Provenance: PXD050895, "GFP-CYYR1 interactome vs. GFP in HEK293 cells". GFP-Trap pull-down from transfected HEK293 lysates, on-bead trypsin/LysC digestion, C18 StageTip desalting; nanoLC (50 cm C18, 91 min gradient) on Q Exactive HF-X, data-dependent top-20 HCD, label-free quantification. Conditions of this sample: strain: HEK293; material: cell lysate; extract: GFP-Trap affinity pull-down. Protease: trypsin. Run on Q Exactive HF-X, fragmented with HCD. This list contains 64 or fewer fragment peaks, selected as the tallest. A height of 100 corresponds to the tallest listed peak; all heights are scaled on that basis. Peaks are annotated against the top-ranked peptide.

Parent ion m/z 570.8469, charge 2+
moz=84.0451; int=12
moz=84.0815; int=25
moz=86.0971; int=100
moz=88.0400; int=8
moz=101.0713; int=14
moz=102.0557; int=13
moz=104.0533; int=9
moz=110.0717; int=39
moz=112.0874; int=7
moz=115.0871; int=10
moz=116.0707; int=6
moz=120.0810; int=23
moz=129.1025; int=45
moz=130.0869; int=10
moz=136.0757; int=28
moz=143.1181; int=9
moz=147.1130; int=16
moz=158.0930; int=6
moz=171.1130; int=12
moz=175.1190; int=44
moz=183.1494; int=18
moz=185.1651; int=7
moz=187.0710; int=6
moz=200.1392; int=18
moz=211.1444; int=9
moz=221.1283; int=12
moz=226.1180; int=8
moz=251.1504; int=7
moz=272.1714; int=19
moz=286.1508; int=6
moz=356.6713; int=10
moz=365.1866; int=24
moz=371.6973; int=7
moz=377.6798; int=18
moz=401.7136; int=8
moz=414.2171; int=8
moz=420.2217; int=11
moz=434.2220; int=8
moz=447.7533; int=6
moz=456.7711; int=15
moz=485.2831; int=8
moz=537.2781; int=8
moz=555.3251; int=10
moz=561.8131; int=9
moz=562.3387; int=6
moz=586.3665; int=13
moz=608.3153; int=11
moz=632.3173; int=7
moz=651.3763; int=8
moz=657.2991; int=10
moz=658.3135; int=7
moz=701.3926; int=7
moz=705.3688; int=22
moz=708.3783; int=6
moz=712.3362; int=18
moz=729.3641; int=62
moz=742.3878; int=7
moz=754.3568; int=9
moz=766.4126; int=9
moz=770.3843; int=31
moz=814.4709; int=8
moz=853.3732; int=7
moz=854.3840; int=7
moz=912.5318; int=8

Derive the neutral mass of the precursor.
M = (m/z − 1.00728) × 2 = 1139.679 Da.

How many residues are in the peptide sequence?
Its length is 10 residues.

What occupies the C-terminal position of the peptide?
Arginine, i.e. R.

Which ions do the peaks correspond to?
| m/z | ion |
|---|---|
| 84.05 | Imm-Q-NH3 |
| 86.10 | Imm-L/I |
| 88.04 | Imm-D |
| 101.07 | Imm-Q |
| 112.09 | Imm-R-NH3 |
| 143.12 | a2 |
| 158.09 | y1-NH3 |
| 171.11 | b2 |
| 175.12 | y1 |
| 286.15 | y2-NH3 |
| 555.33 | b5 |
| 586.37 | y5 |
| 701.39 | y6 |
| 814.47 | y7 |

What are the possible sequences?
1. LGRLDAVLQR (99%)

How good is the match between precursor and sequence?
Taking 570.8460 as the calculated m/z, the error equals +1.5 ppm.

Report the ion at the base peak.
m/z 86.0971 is identified as Imm-L/I, representing the immonium ion of leucine or isoleucine.

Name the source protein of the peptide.
Protein PML (PML, P29590), residues 316 to 325.

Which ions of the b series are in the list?
b2 and b5.